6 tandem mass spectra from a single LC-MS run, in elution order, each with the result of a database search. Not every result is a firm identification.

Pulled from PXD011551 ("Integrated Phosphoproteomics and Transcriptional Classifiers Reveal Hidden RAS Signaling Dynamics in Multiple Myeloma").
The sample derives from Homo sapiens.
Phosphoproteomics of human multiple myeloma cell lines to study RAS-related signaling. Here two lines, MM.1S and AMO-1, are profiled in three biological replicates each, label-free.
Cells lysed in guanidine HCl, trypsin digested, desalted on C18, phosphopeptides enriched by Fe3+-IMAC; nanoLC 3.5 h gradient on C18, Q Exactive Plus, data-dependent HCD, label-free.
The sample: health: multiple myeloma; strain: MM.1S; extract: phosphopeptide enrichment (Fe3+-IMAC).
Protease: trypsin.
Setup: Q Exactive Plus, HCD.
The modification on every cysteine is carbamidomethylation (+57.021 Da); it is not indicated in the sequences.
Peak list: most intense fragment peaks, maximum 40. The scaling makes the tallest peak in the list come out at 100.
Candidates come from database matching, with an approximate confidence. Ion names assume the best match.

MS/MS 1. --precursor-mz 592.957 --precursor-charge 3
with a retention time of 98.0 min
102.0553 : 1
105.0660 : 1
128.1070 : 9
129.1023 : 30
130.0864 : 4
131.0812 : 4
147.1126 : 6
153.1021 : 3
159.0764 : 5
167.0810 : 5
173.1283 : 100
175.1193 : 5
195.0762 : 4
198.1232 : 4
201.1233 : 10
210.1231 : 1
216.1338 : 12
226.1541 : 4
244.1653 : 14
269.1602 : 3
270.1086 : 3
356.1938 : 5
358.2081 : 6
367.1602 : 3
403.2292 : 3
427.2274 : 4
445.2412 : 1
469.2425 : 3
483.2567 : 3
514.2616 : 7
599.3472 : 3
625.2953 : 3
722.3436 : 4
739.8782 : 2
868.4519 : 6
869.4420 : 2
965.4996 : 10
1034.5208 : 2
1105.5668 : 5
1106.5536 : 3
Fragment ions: 129.1023 y1-H2O | 130.0864 y1-NH3 | 131.0812 internal SA-CO | 147.1126 y1 | 159.0764 internal SA | 173.1283 a2 | 198.1232 internal SK-H2O | 201.1233 b2 | 216.1338 internal SK | 226.1541 y2-H2O | 244.1653 y2 | 270.1086 internal PGD | 356.1938 internal LQN | 358.2081 y3 | 367.1602 internal PPGD | 469.2425 y4-NH3 | 483.2567 y9^2 | 599.3472 y5 | 625.2953 internal PGDLQN | 739.8782 y15-H3PO4^2 | 868.4519 y8 | 965.4996 y9 | 1034.5208 y10-H3PO4 | 1105.5668 y11-H3PO4
Potential peptides:
- SISASKAS(ph)PPGDLQNPK (probable)
Modifications: phosphorylation on S8 | Bond coverage: 7 of 16 | Protein: DNA fragmentation factor subunit alpha (DFFA, O00273) | Position in protein: 308-324 | Observed mass: 1775.849 Da

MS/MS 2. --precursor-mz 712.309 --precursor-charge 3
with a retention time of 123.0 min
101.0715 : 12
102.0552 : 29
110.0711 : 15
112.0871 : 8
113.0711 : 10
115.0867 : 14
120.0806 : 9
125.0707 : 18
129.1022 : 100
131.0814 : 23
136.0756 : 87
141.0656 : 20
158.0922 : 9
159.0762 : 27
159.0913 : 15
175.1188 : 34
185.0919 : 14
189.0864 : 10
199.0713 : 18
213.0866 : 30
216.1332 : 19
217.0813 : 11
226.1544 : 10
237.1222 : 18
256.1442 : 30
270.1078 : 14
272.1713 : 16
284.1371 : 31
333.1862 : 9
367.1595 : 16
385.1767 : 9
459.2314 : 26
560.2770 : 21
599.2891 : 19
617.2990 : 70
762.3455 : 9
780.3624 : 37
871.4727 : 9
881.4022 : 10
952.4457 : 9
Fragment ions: 102.0552 imm(E) | 112.0871 imm(R-NH3) | 131.0814 a2 | 136.0756 imm(Y) | 141.0656 b2-H2O | 158.0922 y1-NH3 | 159.0762 b2 | 159.0913 imm(W) | 175.1188 y1 | 185.0919 internal PD-CO | 189.0864 internal SE-CO | 199.0713 internal SE-H2O | 213.0866 internal PD | 216.1332 internal SK | 217.0813 internal SE | 226.1544 internal KP | 256.1442 internal PW-CO | 270.1078 b3-H2O | 284.1371 internal PW | 333.1862 y3 | 459.2314 y5-H3PO4 | 560.2770 y6-H3PO4 | 617.2990 y7-H3PO4 | 780.3624 y8-H3PO4 | 881.4022 y9-H3PO4 | 952.4457 b9-H2O
Potential peptides:
- ASESSKPWPDATYGTGS(ph)ASR (likely)
- ASESSKPWPDATYGT(ph)GSASR (unlikely)
These differ only in where the modification sits.
Protein: Thyroid hormone receptor-associated protein 3 (THRAP3, Q9Y2W1) | Position in protein: 216-235 | Observed mass: 2133.905 Da

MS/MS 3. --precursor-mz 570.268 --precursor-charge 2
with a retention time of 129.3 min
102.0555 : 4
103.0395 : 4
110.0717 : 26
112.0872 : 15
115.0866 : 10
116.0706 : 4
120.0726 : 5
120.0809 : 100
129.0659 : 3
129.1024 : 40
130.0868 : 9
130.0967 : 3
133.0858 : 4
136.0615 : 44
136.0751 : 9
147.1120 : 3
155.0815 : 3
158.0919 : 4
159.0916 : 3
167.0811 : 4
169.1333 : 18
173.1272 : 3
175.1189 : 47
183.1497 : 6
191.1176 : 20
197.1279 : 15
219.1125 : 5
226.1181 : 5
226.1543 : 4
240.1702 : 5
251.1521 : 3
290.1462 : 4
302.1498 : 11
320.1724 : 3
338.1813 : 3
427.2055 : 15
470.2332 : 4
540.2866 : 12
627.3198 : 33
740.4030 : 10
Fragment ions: 110.0717 imm(H) | 112.0872 imm(R-NH3) | 120.0809 imm(F) | 158.0919 y1-NH3 | 175.1189 y1 | 191.1176 a2 | 219.1125 b2 | 251.1521 internal LH | 290.1462 y2 | 302.1498 b3-H3PO4 | 320.1724 internal SLH-H2O | 338.1813 internal SLH | 427.2055 y3 | 540.2866 y4 | 627.3198 y5 | 740.4030 y6
Potential peptides:
- FAT(ph)LSLHDR (confident)
Modifications: phosphorylation on T3 | Bond coverage: 7 of 8 | Protein: WD repeat-containing protein 20 (WDR20, Q8TBZ3) | Position in protein: 461-469 | Observed mass: 1138.521 Da

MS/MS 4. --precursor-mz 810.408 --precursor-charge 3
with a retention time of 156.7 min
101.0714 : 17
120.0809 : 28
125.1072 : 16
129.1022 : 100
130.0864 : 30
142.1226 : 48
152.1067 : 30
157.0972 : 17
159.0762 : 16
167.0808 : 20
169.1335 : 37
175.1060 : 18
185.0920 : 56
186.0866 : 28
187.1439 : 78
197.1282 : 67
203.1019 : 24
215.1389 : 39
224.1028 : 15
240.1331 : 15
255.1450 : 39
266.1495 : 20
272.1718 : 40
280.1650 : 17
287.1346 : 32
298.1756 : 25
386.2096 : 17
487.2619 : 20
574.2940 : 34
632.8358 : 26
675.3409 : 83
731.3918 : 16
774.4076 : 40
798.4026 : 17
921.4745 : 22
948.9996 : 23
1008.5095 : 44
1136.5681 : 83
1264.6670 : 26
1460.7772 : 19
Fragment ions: 101.0714 imm(Q) | 120.0809 imm(F) | 159.0762 internal TG | 175.1060 internal TT-CO | 185.0920 internal TT-H2O | 186.0866 internal GQ | 187.1439 a2 | 197.1282 b2-H2O | 203.1019 internal TT | 215.1389 b2 | 255.1450 y2-NH3 | 272.1718 y2 | 287.1346 internal TGQ | 298.1756 b3-H2O | 487.2619 y4 | 574.2940 y5 | 632.8358 y12^2 | 675.3409 y6 | 774.4076 y7 | 921.4745 y8 | 1008.5095 y9 | 1136.5681 y11 | 1264.6670 y12 | 1460.7772 y14
Potential peptides:
- LTTTGQVTS(ph)PVKGASFVTSTNPR (likely)
- LTTTGQVT(ph)SPVKGASFVTSTNPR (unlikely)
- LTT(ph)TGQVTSPVKGASFVTSTNPR (unlikely)
- LTTT(ph)GQVTSPVKGASFVTSTNPR (unlikely)
These differ only in where the modification sits.
Protein: DNA ligase 3 (LIG3, P49916) | Position in protein: 202-224 | Observed mass: 2428.202 Da

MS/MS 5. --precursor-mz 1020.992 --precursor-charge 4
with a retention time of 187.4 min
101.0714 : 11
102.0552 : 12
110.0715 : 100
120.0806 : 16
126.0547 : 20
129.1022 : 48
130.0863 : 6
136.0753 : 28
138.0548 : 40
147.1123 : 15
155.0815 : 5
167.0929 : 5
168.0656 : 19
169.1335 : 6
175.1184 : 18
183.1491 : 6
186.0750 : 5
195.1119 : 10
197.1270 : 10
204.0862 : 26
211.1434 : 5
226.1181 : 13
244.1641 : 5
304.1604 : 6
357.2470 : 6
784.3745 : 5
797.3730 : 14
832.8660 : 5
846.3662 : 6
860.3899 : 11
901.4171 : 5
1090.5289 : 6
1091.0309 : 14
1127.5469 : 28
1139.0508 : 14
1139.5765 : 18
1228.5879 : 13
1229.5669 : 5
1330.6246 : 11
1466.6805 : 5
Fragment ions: 101.0714 imm(Q) | 102.0552 imm(E) | 110.0715 imm(H) | 136.0753 imm(Y) | 155.0815 internal PG | 175.1184 y1 | 183.1491 internal LP-CO | 195.1119 internal PP | 211.1434 internal LP | 304.1604 y2 | 797.3730 b15-H3PO4^2 | 846.3662 b15^2 | 860.3899 y7 | 901.4171 b8-H3PO4 | 1090.5289 y20^2 | 1091.0309 y20^2 13C | 1127.5469 y10 | 1139.0508 y21^2 | 1228.5879 y11 | 1466.6805 y13
Potential peptides:
- LRSCS(ph)VTDAVAEQGHLPPPSVAYVHTTPGLPSGWEER (unlikely)
- LRS(ph)CSVTDAVAEQGHLPPPSVAYVHTTPGLPSGWEER (unlikely)
- LRSCSVT(ph)DAVAEQGHLPPPSVAYVHTTPGLPSGWEER (unlikely)
These differ only in where the modification sits.
Observed mass: 4079.939 Da

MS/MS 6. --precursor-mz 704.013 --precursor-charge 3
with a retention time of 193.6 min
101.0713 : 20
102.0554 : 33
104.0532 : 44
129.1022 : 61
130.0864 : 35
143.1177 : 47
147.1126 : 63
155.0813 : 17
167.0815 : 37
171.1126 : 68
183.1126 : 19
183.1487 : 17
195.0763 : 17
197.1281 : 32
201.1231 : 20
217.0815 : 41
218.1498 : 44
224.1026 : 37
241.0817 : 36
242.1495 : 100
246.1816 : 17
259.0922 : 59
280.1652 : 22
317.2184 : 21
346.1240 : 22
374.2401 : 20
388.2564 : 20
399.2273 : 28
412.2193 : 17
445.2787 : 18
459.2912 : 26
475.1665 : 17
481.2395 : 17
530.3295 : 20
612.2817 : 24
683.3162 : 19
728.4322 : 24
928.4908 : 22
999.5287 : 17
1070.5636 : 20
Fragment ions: 101.0713 a2 | 102.0554 imm(E) | 104.0532 imm(M) | 129.1022 y1-H2O | 130.0864 y1-NH3 | 143.1177 internal AV-CO | 147.1126 y1 | 171.1126 internal AV | 201.1231 y2-NH3 | 217.0815 internal SE | 218.1498 y2 | 241.0817 internal EE-H2O | 242.1495 b3 | 259.0922 internal EE | 317.2184 y3 | 346.1240 internal SEE | 388.2564 y4 | 399.2273 y9-H3PO4^2 | 412.2193 internal PTAAA | 459.2912 y5 | 475.1665 internal SEEE | 530.3295 y6 | 728.4322 y8 | 928.4908 y10-H3PO4 | 999.5287 y11-H3PO4 | 1070.5636 y12-H3PO4
Potential peptides:
- GAILSEEELAAMS(ph)PTAAAVAK (confident)
Modifications: phosphorylation on S13 | Bond coverage: 8 of 20 | Protein: Nucleoprotein TPR (TPR, P12270) | Position in protein: 367-387 | Observed mass: 2109.017 Da